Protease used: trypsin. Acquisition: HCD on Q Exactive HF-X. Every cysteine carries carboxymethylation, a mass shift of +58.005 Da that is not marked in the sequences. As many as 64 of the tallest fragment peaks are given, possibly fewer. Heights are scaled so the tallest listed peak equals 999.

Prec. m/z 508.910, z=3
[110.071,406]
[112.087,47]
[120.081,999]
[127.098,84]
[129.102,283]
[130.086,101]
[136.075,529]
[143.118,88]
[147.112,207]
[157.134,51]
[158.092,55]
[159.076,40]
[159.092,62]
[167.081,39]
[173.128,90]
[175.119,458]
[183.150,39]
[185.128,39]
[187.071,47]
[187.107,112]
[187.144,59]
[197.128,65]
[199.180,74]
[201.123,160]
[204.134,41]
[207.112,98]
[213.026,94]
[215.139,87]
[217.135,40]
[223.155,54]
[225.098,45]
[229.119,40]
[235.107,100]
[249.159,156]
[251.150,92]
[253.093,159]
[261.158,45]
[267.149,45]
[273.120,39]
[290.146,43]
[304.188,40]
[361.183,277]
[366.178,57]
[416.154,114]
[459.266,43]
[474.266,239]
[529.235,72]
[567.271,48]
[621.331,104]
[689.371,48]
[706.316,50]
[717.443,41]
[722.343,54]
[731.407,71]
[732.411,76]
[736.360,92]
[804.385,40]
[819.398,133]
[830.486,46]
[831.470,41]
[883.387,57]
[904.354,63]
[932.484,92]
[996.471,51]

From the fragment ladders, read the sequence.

A neutral mass of 1523.708 Da follows from the precursor at m/z 508.910 with charge 3+.

In the y series, reading runs from the C-terminus and begins at water plus a proton (19.018):
y1 175.119: +156.101 = R
y2 290.146: +115.027 = D
y3 361.183: +71.037 = A
y4 474.266: +113.083 = L/I
y5 621.331: +147.065 = F
y6 736.360: +115.029 = D
y7 883.387: +147.027 = M(+15.99)
y8 996.471: +113.084 = L/I
Remaining mass between the last y ion and MH+: 528.24 = a gap (residues unknown)

Combined: <528.24>LM(ox)DFLADR. These steps give only the mass of each gap. Read L as L or I.

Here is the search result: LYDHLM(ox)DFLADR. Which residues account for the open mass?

528.24 = LYDH (calculated 528.233)
The whole peptide comes to 1523.708 Da, against 1523.708 measured.

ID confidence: 0.99
Peaks accounted for:
mz,ion
110.071,imm H
112.087,imm R-NH3
120.081,imm F
136.075,imm Y
157.134,int(LA-CO)
158.092,y1-NH3
159.076,int(AD-CO)
175.119,y1
185.128,int(LA)
187.071,int(AD)
223.155,int(HL-CO)
225.098,int(DH-CO)
249.159,a2
251.150,int(HL)
253.093,int(DH)
261.158,int(FL)
273.120,y2-NH3
290.146,y2
361.183,y3
366.178,int(DHL)
416.154,int(YDH)
474.266,y4
529.235,b4
567.271,y9++
621.331,y5
706.316,y11++
736.360,y6
819.398,y7-CH4SO
883.387,y7
932.484,y8-CH4SO
996.471,y8